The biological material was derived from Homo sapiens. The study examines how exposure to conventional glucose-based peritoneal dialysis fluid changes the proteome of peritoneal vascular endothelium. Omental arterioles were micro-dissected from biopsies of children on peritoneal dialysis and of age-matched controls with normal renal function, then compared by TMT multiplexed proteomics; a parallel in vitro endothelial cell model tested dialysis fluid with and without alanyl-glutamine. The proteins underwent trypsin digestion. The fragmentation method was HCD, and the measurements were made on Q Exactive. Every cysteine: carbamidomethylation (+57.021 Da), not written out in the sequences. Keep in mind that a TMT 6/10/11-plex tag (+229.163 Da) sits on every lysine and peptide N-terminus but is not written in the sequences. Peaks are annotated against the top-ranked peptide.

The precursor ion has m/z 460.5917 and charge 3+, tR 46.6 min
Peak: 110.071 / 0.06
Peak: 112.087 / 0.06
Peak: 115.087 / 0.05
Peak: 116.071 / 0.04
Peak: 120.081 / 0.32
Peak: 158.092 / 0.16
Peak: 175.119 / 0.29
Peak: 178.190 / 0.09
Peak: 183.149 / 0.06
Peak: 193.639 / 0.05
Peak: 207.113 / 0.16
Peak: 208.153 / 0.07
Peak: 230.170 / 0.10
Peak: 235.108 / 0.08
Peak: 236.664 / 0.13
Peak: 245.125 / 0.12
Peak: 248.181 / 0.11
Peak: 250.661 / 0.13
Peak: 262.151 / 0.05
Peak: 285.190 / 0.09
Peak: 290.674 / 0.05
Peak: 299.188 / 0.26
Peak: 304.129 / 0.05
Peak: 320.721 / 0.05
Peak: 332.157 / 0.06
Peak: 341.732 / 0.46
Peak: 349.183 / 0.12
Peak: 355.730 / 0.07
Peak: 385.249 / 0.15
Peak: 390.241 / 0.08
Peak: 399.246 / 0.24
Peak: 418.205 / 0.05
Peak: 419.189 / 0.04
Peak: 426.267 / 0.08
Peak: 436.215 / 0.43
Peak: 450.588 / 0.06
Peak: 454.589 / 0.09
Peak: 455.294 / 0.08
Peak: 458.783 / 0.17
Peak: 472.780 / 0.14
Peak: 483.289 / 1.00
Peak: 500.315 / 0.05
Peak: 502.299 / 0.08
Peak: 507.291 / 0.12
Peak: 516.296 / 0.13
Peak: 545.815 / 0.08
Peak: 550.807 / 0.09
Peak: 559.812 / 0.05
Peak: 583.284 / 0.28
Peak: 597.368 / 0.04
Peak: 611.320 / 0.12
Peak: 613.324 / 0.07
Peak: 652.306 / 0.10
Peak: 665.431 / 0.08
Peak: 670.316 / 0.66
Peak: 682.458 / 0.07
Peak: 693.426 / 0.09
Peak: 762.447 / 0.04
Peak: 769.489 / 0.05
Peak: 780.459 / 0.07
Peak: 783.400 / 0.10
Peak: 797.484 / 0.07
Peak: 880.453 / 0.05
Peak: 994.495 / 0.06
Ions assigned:
m/z 112.087: immonium R-NH3
m/z 120.081: immonium F
m/z 158.092: y1-NH3
m/z 175.119: y1
m/z 193.639: b1 2+
m/z 207.113: internal SF-CO
m/z 230.170: intact tag
m/z 235.108: internal SF
m/z 245.125: y2-NH3
m/z 250.661: b3 2+
m/z 262.151: y2
m/z 290.674: b4-NH3 2+
m/z 299.188: b4 2+
m/z 332.157: y3-NH3
m/z 349.183: y3
m/z 355.730: b5 2+
m/z 390.241: b6-H2O 2+
m/z 399.246: b6 2+
m/z 418.205: y4-H2O
m/z 419.189: y4-NH3
m/z 426.267: b2-NH3
m/z 436.215: y4
m/z 454.589: p-H2O 3+
m/z 472.780: b7 2+
m/z 483.289: b3-NH3
m/z 500.315: b3
m/z 507.291: b8-H2O 2+
m/z 516.296: b8 2+
m/z 550.807: b9-H2O 2+
m/z 559.812: b9 2+
m/z 583.284: y5
m/z 597.368: b4
m/z 652.306: y6-H2O
m/z 670.316: y6
m/z 693.426: b5-NH3
m/z 769.489: a6
m/z 780.459: b6-NH3
m/z 783.400: y7
m/z 797.484: b6
m/z 880.453: y8
m/z 994.495: y10
Best hit: RGGPISFSSSR (99%)
Modified residues: only the fixed ones
Elemental formula: C56[13C]4H99N18[15N]O18
Calculated mass: 1378.7520 Da
Mass error: +0.9 ppm
Bond coverage: 9 of 10
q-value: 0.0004
Order taken from the database: none